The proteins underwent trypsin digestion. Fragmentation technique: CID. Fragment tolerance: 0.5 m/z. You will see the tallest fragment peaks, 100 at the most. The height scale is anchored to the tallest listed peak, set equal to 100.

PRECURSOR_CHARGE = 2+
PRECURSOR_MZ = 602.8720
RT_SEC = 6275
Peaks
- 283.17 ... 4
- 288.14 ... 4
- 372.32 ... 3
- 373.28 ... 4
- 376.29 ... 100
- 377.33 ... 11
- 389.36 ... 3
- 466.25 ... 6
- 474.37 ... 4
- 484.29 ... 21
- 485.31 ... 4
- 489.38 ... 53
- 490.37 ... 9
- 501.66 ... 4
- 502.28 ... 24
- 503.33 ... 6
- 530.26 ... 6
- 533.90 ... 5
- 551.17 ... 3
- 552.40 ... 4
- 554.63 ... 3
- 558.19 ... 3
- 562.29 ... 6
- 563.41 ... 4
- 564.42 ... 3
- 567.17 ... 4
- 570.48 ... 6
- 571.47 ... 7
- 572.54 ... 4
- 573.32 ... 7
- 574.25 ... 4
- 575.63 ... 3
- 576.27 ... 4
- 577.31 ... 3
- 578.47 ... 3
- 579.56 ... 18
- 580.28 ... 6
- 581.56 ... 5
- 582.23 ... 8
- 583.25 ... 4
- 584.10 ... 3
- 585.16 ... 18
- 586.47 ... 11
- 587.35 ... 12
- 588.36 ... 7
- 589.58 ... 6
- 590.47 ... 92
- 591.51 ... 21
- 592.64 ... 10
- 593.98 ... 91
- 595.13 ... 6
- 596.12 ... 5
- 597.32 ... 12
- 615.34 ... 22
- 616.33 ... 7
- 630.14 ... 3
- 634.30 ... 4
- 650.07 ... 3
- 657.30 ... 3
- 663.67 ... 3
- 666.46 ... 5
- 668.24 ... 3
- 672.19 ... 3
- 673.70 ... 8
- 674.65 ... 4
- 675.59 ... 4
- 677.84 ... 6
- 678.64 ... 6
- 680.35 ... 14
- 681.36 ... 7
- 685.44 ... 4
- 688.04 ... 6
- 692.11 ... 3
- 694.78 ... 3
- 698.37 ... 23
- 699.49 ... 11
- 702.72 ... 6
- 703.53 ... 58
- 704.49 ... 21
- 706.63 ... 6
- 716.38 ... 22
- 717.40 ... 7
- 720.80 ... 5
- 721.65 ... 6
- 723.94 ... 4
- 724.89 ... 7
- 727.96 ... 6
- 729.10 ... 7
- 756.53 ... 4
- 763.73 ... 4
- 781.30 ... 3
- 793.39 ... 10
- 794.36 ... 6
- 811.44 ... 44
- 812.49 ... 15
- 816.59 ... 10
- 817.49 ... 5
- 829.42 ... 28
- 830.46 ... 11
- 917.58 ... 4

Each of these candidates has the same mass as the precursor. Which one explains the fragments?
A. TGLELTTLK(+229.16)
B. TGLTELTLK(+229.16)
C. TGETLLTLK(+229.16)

Best fit: C

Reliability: 99%
Interpreted peaks:
m/z 376.29: y1 +K(+229.16)
m/z 489.38: y2 +L
m/z 590.47: y3 +T
m/z 703.53: y4 +L
m/z 816.59: y5 +L
m/z 288.14: b3 +TGE
m/z 502.28: b5 +TL
m/z 615.34: b6 +L
m/z 716.38: b7 +T
m/z 829.42: b8 +L
m/z 484.29: b5-H2O
m/z 597.32: b6-H2O
m/z 698.37: b7-H2O
m/z 811.44: b8-H2O
m/z 587.35: a6
m/z 593.98: p-H2O^2
m/z 377.33: y1 M+1
m/z 485.31: b5-H2O M+1
m/z 490.37: y2 M+1
m/z 503.33: b5 M+1
m/z 591.51: y3 M+1
m/z 616.33: b6 M+1
m/z 699.49: b7-H2O M+1
m/z 704.49: y4 M+1
m/z 717.40: b7 M+1
m/z 812.49: b8-H2O M+1
m/z 817.49: y5 M+1
m/z 830.46: b8 M+1